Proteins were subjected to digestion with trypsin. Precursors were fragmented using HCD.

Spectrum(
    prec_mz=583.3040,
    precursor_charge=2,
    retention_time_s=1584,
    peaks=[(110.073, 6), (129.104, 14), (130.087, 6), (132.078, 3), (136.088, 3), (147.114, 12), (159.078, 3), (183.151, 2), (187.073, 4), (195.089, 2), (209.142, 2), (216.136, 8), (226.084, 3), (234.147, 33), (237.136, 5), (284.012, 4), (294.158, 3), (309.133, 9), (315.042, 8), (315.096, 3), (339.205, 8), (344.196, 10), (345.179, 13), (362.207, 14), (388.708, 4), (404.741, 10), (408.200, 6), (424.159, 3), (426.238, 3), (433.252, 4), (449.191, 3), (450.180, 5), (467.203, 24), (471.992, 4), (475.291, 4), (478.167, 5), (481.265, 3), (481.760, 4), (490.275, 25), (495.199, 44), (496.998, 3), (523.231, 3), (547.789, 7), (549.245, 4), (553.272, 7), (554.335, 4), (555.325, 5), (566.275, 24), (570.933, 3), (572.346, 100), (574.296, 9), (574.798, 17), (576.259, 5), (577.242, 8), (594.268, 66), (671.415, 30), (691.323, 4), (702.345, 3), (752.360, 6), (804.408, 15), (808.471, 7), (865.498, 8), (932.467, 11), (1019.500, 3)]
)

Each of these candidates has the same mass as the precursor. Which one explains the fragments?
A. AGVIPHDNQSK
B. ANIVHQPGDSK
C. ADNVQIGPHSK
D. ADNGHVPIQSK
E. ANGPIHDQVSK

Best fit: D
For the b and y ions, the match counts are 7 for A, 5 for B, 9 for C, 19 for D and 5 for E.

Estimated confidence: 0.99
Interpreted peaks:
| m/z | ion |
|---|---|
| 147.114 | y1 +K |
| 234.147 | y2 +S |
| 362.207 | y3 +Q |
| 475.291 | y4 +I |
| 572.346 | y5 +P |
| 671.415 | y6 +V |
| 808.471 | y7 +H |
| 404.741 | y7++ |
| 865.498 | y8 +G |
| 433.252 | y8++ |
| 490.275 | y9++ +N |
| 547.789 | y10++ +D |
| 187.073 | b2 +AD |
| 495.199 | b5 +NGH |
| 594.268 | b6 +V |
| 691.323 | b7 +P |
| 804.408 | b8 +I |
| 932.467 | b9 +Q |
| 1019.500 | b10 +S |
| 129.104 | y1-H2O |
| 130.087 | y1-NH3 |
| 216.136 | y2-H2O |
| 344.196 | y3-H2O |
| 345.179 | y3-NH3 |
| 554.335 | y5-H2O |
| 481.265 | y9-H2O++ |
| 481.760 | y9-NH3++ |
| 478.167 | b5-NH3 |
| 576.259 | b6-H2O |
| 577.242 | b6-NH3 |
| 159.078 | a2 |
| 467.203 | a5 |
| 566.275 | a6 |
| 574.296 | precursor-H2O++ |
| 574.798 | precursor-NH3++ |
| 195.089 | int GH |
| 209.142 | int HV-CO |
| 237.136 | int HV |
| 294.158 | int GHV |
| 309.133 | int NGH |
| 339.205 | int PIQ |
| 408.200 | int NGHV |
| 424.159 | int DNGH |
| 426.238 | int PIQS |
| 110.073 | immonium H |